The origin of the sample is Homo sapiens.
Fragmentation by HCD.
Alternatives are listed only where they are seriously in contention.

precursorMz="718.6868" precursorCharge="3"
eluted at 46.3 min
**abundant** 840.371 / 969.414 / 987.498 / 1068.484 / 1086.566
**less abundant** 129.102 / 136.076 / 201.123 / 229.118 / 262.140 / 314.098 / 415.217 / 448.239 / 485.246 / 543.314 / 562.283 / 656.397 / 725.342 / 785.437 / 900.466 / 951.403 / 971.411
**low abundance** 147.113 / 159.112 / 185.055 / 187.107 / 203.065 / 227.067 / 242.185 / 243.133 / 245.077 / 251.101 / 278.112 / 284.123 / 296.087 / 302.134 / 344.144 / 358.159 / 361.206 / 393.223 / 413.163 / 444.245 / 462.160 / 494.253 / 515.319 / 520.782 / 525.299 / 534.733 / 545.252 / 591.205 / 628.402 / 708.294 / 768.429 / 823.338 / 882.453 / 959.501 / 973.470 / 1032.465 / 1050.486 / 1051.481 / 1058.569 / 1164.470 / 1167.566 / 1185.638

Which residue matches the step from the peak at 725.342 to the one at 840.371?
gap=115.029; residue=aspartate (D); residue mass=115.027

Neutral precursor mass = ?
2153.039 Da, where the mass equals 3 times (m/z − 1.00728).

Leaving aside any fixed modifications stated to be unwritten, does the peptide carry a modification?
No reportable modification.

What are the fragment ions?
147.113: y1 +K, 262.140: y2 +D, 361.206: y3 +V, 448.239: y4 +S, 562.283: y5 +N, 725.342: y6 +Y, 840.371: y7 +D, 969.414: y8 +E, 1068.484: y9 +V, 242.185: b2 +KI, 444.245: b4 +SD, 543.314: b5 +V, 656.397: b6 +I, 785.437: b7 +E, 393.223: b7++, 900.466: b8 +D, 987.498: b9 +S, 494.253: b9++, 1086.566: b10 +V, 1185.638: b11 +V, 129.102: y1-H2O, 545.252: y5-NH3, 823.338: y7-NH3, 951.403: y8-H2O, 525.299: b5-H2O, 882.453: b8-H2O, 485.246: b9-H2O++, 515.319: a5, 628.402: a6, 959.501: a9, 1058.569: a10, 159.112: SV-CO internal, 185.055: SD-H2O internal, 187.107: SV internal, 201.123: IS internal, 203.065: SD internal, 227.067: ED-H2O internal, 229.118: VE internal, 243.133: IE internal, 245.077: ED internal, 278.112: YN internal, 284.123: SDV-H2O internal, 302.134: SDV internal, 344.144: VED internal, 358.159: IED internal, 415.217: ISDV internal, 136.076: imm(Y)

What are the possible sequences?
KISDVIEDSVVEDYNSVDK
Confidence in the match: very high